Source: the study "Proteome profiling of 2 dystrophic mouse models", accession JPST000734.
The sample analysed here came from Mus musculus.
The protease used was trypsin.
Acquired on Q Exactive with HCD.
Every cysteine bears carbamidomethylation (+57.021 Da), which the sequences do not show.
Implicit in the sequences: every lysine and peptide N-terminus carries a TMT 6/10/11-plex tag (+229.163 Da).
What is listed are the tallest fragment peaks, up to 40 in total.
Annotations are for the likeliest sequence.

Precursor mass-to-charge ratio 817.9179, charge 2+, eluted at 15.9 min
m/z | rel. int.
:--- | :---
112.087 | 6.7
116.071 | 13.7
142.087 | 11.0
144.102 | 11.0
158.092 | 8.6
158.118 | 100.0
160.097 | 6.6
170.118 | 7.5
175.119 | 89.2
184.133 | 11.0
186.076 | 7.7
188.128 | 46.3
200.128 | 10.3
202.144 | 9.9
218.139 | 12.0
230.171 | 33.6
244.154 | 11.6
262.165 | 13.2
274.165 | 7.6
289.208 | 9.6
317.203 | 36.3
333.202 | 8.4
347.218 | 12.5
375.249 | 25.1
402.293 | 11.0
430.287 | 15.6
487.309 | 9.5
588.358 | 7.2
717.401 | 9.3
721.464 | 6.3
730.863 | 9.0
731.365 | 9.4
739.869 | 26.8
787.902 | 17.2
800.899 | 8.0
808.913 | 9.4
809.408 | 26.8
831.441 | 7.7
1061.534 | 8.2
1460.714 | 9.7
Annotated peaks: 112.087 [imm(R-NH3)], 158.092 [y1-NH3], 175.119 [y1], 230.171 [intact tag], 289.208 [a1], 317.203 [b1], 402.293 [a2], 430.287 [b2], 487.309 [b3], 588.358 [b4], 717.401 [b5], 730.863 [b11²⁺], 731.365 [b11²⁺ M+1], 808.913 [prec-H2O²⁺], 809.408 [prec-NH3²⁺], 831.441 [b6], 1061.534 [b8], 1460.714 [b11]
What it could be: {"SIGTENTEENRR": 0.99}
Theoretical neutral mass: 1633.8223 Da
Precursor error: -0.6 ppm
Share of listed intensity explained: 45%
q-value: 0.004
Observed mass: 1633.821 Da
Residues the ladder does not order: T7-E8, E9-R11